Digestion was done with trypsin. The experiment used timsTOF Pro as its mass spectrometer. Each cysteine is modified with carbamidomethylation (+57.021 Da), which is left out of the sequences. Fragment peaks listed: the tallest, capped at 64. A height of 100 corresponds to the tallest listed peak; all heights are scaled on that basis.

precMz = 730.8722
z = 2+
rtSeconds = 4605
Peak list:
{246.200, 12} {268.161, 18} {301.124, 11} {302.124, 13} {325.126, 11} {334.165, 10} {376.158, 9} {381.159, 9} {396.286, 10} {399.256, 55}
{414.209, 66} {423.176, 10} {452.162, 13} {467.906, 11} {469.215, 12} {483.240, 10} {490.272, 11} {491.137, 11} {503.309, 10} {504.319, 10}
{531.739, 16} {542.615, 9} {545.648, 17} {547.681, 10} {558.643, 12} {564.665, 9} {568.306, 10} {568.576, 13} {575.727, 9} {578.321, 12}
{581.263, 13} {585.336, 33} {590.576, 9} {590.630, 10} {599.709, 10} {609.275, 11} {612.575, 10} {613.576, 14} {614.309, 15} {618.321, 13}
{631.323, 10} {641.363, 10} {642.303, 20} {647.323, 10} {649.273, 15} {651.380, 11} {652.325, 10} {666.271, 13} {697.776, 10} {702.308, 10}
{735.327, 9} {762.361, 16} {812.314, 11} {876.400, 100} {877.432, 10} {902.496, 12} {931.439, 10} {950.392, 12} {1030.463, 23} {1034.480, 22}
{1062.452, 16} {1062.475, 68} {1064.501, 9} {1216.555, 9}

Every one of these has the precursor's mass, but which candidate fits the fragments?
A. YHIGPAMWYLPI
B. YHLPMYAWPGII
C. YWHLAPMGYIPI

B
b and y ions with a match: 2 for A, 9 for B and 0 for C.

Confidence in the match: highly likely
Annotation: y4 399.256; y5 585.336; b2 301.124; b3 414.209; b5 642.303; b7 876.400; b8 1062.475; b8^2+ 531.739; b10 1216.555; a5 614.309; a8 1034.480; internal-PGI 268.161; internal-PMYAW 649.273